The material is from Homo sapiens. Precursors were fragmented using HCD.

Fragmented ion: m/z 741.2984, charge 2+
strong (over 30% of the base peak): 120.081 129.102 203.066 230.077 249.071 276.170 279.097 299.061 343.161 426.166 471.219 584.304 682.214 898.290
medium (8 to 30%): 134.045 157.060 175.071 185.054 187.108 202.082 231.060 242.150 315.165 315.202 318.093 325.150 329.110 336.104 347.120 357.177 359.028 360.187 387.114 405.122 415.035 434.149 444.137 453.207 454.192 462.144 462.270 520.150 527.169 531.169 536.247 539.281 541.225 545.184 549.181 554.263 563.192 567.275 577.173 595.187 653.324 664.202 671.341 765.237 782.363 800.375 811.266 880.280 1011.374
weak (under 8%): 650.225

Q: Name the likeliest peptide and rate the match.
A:
* NDLQLSESGSDSDD | high

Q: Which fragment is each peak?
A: b3 = 343.161, b2 = 230.077, y7 = 682.214, b4 = 471.219, b5 = 584.304, y2 = 249.071, internal SD = 203.066, y9 = 898.290, internal SGSD = 347.120, internal LQ = 242.150, y7-H2O = 664.202, y6 = 595.187, a3 = 315.165, y3-H2O = 318.093, y1 = 134.045, b4-NH3 = 454.192, y9-H2O = 880.280, y2-H2O = 231.060, y10 = 1011.374, y8 = 811.266, y3 = 336.104, y6-H2O = 577.173, b6 = 671.341, b5-NH3 = 567.275, internal DLQ = 357.177, b3-H2O = 325.150, b4-H2O = 453.207, a2 = 202.082, internal SD-CO = 175.071, y5-H2O = 520.150, internal SDSD = 405.122, b7-H2O = 782.363, internal SD-H2O = 185.054, b6-H2O = 653.324, b7 = 800.375